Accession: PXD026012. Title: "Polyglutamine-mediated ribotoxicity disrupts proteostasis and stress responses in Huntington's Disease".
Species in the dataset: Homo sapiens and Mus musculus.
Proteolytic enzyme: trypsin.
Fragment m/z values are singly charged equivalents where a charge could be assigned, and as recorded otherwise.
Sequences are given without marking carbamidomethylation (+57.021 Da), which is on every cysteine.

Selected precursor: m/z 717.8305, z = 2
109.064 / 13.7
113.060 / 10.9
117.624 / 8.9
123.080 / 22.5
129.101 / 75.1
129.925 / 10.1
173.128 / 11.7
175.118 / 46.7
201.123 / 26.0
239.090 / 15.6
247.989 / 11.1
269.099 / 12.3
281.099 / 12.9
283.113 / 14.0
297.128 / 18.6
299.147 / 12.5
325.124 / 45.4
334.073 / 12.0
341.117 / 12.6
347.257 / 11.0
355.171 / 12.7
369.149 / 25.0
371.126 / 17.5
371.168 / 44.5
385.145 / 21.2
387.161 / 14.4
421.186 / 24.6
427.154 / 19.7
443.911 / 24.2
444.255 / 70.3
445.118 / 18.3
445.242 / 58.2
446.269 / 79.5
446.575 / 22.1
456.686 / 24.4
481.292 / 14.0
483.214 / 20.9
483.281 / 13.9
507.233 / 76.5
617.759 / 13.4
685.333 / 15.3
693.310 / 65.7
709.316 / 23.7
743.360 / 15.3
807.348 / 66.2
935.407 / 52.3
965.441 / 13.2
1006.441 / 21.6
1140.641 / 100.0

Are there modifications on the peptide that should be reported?
Yes, the peptide carries oxidation on M10.

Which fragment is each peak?
175.118 = y1, 507.233 = y4, 693.310 = y5, 807.348 = y6, 935.407 = y7, 1006.441 = y8, 617.759 = y10++, 201.123 = b2, 483.214 = b5-NH3, 173.128 = a2, 709.316 = p-NH3++, 387.161 = int. SNNA

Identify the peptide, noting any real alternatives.
1. LSNNAQNWGM(+15.99)QR (confidence 99%)